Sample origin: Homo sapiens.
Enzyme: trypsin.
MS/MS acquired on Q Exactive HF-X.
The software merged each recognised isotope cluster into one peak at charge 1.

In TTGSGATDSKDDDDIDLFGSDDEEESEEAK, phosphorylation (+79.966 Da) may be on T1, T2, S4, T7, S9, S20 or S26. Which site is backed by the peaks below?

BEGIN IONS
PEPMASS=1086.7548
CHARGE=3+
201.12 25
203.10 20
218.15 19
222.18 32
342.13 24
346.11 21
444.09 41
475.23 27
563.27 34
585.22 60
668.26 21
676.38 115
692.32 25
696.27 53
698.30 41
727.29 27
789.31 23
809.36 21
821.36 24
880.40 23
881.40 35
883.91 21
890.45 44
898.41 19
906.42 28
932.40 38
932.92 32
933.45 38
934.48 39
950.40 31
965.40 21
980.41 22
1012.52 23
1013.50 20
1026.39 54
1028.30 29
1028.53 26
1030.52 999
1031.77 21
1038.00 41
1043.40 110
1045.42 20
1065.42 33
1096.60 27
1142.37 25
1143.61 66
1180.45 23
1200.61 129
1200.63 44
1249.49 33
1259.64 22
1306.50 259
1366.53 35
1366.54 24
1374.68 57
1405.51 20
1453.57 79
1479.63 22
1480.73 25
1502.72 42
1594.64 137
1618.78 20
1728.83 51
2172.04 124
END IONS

Localization to S20 is in line with y(5) at 563.27, y(8) at 950.40 and y(9) at 1065.42; localization to S26 is not. Placement on S20 fits b(10) at 906.42, b(14) at 1366.53 and b(16) at 1594.64; placement on S9 does not. The assignment to S20 agrees with b(10) at 906.42, b(14) at 1366.53 and b(16) at 1594.64, while the assignment to T7 does not. The modification sits at S20, so the peptide is TTGSGATDSKDDDDIDLFGS(ph)DDEEESEEAK.

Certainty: high
Labelled peaks: y(2) = 218.15, y(5) = 563.27, y(6) = 692.32, y(7) = 821.36, y(8) = 950.40, y(9) = 1065.42, y(10) = 1180.45, b(2) = 203.10, b(10) = 906.42, b(14) = 1366.53, b(15) = 1479.63, b(16) = 1594.64, y(2)-NH3 = 201.12, y(8)-H2O = 932.40, y(11)-H3PO4 = 1249.49, y(12)-H3PO4 = 1306.50, y(13)-H3PO4 = 1453.57, y(13)-H3PO4^2 = 727.29, b(16)-NH3^2 = 789.31